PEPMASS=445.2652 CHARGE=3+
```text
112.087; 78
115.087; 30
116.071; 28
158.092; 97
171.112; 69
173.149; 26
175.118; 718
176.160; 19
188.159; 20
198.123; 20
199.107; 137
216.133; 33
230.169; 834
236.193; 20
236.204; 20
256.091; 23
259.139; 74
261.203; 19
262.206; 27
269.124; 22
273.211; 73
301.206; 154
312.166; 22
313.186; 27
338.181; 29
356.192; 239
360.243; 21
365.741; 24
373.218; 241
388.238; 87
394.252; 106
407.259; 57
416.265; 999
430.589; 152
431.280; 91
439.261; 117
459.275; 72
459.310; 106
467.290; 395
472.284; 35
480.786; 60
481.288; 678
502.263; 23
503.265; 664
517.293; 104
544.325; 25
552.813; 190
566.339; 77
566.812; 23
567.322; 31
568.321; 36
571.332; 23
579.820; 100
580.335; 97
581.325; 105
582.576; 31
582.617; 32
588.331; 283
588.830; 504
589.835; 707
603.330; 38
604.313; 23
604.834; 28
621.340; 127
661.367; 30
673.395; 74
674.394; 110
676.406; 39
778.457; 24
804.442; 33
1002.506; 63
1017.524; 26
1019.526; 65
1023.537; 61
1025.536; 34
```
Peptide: [+229.1629]-ASDTK[+229.1629]PTR (prob. 99%)
Formula: C51[13C]8H102N14[15N]2O18; Error: -2.2 ppm; Intensity explained: 58%; Backbone bonds with an ion: 6 of 7; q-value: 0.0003; Protein match: THO complex subunit 1 (Thoc1, Q8R3N6); Location: 404-411; Observed mass: 1332.774 Da
Ions assigned: y_1 at 175.118, y_3 at 373.218, y_4²⁺ at 365.741, y_5²⁺ at 416.265, y_7²⁺ at 517.293, b_1 at 301.206, b_2 at 388.238, b_3 at 503.265, b_4 at 604.313, b_5²⁺ at 481.288, b_7²⁺ at 580.335, y_1-NH3 at 158.092, y_2-NH3 at 259.139, y_3-NH3 at 356.192, y_5-H2O²⁺ at 407.259, b_5-H2O²⁺ at 472.284, b_7-H2O²⁺ at 571.332, a_1 at 273.211, a_2 at 360.243, parent-H2O³⁺ at 439.261, int. PT-CO at 171.112, int. PT at 199.107, int. TK[+229.1629] at 459.310, int. SDTK[+229.1629] at 661.367, immonium R-NH3 at 112.087, whole tag at 230.169

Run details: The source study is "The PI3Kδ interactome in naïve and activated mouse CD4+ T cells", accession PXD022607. The specimen is from Mus musculus. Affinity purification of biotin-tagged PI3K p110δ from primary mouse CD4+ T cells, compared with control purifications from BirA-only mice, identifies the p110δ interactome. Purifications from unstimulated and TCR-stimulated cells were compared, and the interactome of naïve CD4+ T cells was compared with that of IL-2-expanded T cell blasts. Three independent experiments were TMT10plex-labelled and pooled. Sample details: material: CD4+ T cell blasts; extract: streptavidin affinity purification; mixed: p110δ-AviTag vs control pull-down, unstimulated vs TCR-stimulated. enzyme=trypsin. Measured on Q Exactive Plus (HCD).